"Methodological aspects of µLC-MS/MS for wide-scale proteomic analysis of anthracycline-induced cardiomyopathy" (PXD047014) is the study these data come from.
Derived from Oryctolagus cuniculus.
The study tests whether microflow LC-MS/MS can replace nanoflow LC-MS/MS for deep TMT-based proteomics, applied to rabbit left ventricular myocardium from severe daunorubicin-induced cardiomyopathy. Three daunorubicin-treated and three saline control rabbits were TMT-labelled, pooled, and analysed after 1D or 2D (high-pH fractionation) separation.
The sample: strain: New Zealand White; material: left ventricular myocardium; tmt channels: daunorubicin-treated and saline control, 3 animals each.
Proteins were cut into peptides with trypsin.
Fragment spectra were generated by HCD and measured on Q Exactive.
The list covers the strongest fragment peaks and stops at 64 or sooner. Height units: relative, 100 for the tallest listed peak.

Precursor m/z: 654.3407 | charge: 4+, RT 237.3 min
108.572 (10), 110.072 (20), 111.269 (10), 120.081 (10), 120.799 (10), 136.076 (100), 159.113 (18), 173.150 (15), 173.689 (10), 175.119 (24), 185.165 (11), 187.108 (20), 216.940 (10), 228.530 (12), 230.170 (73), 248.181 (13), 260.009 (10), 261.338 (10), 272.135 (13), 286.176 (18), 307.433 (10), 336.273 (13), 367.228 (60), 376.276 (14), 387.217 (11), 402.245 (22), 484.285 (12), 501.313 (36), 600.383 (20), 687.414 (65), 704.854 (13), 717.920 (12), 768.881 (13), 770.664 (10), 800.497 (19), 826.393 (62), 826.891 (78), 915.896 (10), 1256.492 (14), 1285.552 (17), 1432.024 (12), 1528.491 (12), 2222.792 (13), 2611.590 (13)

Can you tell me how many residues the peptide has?
20 residues.

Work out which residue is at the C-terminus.
Arginine, written R.

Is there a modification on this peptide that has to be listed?
Yes, it carries a TMT 6/10/11-plex tag on the N-terminus and methylthio (MMTS) blocking on C9.

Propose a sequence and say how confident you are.
(tmt)-HPEAERLPC(mmts)VEDYLSVVLNR - secure, 99%

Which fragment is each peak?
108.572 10 ?
110.072 20 imm(H)
111.269 10 ?
120.081 10 ?
120.799 10 ?
136.076 100 imm(Y)
159.113 18 int(SV-CO)
173.150 15 ?
173.689 10 ?
175.119 24 y1
185.165 11 ?
187.108 20 int(SV)
216.940 10 ?
228.530 12 ?
230.170 73 cleaved tag
248.181 13 ?
260.009 10 ?
261.338 10 ?
272.135 13 y2-NH3
286.176 18 int(SVV)
307.433 10 ?
336.273 13 ?
367.228 60 b1
376.276 14 ?
387.217 11 b8³⁺
402.245 22 y3
484.285 12 y4-NH3
501.313 36 y4
600.383 20 y5
687.414 65 y6
704.854 13 ?
717.920 12 ?
768.881 13 b11²⁺
770.664 10 ?
800.497 19 y7
826.393 62 b12²⁺
826.891 78 b12²⁺ M+1
915.896 10 ?
1256.492 14 ?
1285.552 17 ?
1432.024 12 ?
1528.491 12 ?
2222.792 13 ?
2611.590 13 ?

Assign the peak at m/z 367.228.
The identity of the m/z 367.228 peak is b1: the first residue (H), charge 1+.

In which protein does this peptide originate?
Albumin (ALB, P49065), residues 464 to 483.